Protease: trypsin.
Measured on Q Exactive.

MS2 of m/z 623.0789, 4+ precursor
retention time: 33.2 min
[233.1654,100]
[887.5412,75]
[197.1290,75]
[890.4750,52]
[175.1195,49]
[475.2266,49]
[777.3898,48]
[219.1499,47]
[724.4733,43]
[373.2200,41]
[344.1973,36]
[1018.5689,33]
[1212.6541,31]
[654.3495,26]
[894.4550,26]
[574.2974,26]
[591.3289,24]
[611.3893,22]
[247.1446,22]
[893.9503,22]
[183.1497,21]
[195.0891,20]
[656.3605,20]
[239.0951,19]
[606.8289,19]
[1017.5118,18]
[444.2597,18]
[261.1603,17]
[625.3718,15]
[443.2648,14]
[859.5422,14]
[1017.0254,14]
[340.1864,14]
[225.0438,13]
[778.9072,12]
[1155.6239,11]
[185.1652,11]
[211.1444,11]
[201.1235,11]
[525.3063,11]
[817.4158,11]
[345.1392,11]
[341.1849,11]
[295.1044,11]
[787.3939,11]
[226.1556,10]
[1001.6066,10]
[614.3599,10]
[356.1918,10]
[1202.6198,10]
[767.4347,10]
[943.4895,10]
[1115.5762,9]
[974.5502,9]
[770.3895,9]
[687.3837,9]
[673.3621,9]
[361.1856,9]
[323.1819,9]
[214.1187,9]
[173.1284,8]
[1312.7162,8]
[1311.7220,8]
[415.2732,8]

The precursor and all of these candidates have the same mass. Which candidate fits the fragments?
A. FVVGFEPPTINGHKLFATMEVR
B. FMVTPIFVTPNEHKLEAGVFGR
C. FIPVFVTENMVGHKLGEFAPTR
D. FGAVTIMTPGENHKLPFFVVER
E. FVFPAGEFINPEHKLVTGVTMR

Answer: C (FIPVFVTENMVGHKLGEFAPTR). The b and y ions that match come to 2 for A, 1 for B, 17 for C, 1 for D and 2 for E.

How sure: probable, 90%
Ion assignments:
175.1195: y1+
373.2200: y3+
444.2597: y4+
591.3289: y5+
777.3898: y7+
890.4750: y8+
1018.5689: y9+
1155.6239: y10+
1212.6541: y11+
606.8289: y11++
1311.7220: y12+
656.3605: y12++
778.9072: y14++
893.9503: y16++
943.4895: y17++
1017.0254: y18++
261.1603: b2+
356.1918: y3-NH3+
214.1187: y4-NH3++
574.2974: y5-NH3+
770.3895: y14-NH3++
233.1654: a2+
173.1284: int. VT-CO
183.1497: int. IP-CO
195.0891: int. GH
197.1290: int. PV
201.1235: int. VT
211.1444: int. IP
219.1499: int. VF-CO
247.1446: int. VF
323.1819: int. GHK
344.1973: int. PVF
345.1392: int. TEN
443.2648: int. PVFV
894.4550: y16++ M+1
1312.7162: y12+ M+1